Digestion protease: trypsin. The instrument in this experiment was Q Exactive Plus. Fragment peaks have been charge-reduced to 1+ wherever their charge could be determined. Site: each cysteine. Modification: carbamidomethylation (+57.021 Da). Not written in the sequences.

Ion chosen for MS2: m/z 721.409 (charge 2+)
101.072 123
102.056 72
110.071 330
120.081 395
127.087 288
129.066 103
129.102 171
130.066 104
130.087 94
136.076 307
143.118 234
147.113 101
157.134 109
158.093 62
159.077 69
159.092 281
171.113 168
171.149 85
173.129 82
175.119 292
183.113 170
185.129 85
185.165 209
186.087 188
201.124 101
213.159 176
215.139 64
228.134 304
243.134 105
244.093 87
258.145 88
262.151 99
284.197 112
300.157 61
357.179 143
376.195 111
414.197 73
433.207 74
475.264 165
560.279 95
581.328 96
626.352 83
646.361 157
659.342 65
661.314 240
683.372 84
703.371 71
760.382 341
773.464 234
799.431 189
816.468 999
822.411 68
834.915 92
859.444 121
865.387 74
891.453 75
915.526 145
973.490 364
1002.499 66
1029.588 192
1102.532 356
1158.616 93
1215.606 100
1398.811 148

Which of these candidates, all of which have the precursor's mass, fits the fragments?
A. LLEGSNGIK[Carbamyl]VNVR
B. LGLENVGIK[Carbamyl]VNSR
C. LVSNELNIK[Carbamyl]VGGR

B, that is, LGLENVGIK[Carbamyl]VNSR. Matched b and y ions by option: 2 for A, 12 for B and 2 for C.

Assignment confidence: probable
Peak assignments:
immonium E: 102.056
a2: 143.118
y1-NH3: 158.093
b2: 171.113
y1: 175.119
y2: 262.151
b3: 284.197
internal GLE: 300.157
internal LEN: 357.179
y3: 376.195
internal GLEN: 414.197
y4: 475.264
b6: 626.352
y5: 646.361
b7: 683.372
y7: 816.468
y9: 1029.588
y10: 1158.616